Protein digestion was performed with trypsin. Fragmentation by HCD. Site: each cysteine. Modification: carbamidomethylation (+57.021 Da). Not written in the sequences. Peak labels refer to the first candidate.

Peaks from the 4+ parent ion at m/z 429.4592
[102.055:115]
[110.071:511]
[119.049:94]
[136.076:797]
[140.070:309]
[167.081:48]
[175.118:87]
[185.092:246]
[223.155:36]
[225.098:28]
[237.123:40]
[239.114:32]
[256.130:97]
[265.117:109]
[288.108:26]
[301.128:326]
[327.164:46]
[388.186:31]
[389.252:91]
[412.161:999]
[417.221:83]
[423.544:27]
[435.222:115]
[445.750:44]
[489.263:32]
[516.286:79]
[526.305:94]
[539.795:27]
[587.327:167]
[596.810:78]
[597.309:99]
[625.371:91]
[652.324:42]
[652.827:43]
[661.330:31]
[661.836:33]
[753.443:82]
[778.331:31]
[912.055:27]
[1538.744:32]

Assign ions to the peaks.
m/z 175.12: y1 +R
m/z 389.25: y3 +TL
m/z 526.31: y4 +H
m/z 625.37: y5 +V
m/z 753.44: y6 +Q
m/z 445.75: y7²⁺ +H
m/z 489.26: y8²⁺ +S
m/z 539.80: y9²⁺ +T
m/z 596.81: y10²⁺ +N
m/z 661.33: y11²⁺ +E
m/z 652.32: y11-H2O²⁺
m/z 652.83: y11-NH3²⁺
m/z 102.06: a1
m/z 225.10: internal-SH
m/z 237.12: internal-TY-CO
m/z 239.11: internal-HT
m/z 265.12: internal-TY
m/z 110.07: imm. H
m/z 136.08: imm. Y
m/z 597.31: y10²⁺ M+1
m/z 661.84: y11²⁺ M+1

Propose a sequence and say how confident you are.
#1 ETYENTSHQVHTLR - 99%

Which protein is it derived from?
Formin-like protein 3 (FMNL3, Q8IVF7), residues 442 to 455.